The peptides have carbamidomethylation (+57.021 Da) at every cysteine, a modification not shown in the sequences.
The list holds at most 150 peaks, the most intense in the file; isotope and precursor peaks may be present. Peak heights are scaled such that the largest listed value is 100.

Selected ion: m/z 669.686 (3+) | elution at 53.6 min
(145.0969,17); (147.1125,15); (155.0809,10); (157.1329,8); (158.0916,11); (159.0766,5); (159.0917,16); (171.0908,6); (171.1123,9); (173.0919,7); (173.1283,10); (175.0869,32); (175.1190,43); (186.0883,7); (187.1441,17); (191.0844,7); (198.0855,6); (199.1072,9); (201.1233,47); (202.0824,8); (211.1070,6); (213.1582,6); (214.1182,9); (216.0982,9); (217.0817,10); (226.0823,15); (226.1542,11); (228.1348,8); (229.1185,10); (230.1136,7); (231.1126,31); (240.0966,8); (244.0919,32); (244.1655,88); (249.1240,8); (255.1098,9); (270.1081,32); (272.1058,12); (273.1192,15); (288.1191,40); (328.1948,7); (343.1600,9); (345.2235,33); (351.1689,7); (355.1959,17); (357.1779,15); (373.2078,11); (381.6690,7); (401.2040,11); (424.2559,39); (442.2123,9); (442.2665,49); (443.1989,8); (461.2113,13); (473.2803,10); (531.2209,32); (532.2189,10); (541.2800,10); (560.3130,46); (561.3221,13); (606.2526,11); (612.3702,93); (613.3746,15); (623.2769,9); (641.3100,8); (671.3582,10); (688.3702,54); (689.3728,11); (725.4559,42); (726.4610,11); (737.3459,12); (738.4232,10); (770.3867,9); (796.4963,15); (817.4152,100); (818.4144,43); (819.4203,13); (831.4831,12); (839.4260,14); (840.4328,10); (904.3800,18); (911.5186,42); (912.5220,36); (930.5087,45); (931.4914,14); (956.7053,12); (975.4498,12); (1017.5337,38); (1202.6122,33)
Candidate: QTFTYLNEVDAIGLPTPK, near certain, 99%
Calculated mass: 2006.0361 Da | Cleavages seen: 8 of 17 | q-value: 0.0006 | From protein: Endonuclease MutS2 (mutS2, O25338) | Protein's organism: Helicobacter pylori | Neutral mass: 2006.036 Da
Peak identities:
| m/z | ion |
|---|---|
| 147.1125 | y1 |
| 226.1542 | y2-H2O |
| 230.1136 | b2 |
| 244.1655 | y2 |
| 343.1600 | internal-NEV |
| 357.1779 | internal-LNE |
| 424.2559 | y4-H2O |
| 442.2665 | y4 |
| 612.3702 | y6 |
| 613.3746 | y6 isotope |
| 623.2769 | b5-H2O |
| 725.4559 | y7 |
| 726.4610 | y7 isotope |
| 737.3459 | b6-NH3 |
| 796.4963 | y8 |
| 911.5186 | y9 |
| 912.5220 | y9 isotope |
| 931.4914 | y17-NH3++ |

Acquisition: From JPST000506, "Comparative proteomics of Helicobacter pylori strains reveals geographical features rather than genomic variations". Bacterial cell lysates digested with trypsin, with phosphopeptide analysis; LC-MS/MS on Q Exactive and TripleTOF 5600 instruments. Recorded for this sample: organism: Helicobacter pylori. Digestion protease: trypsin.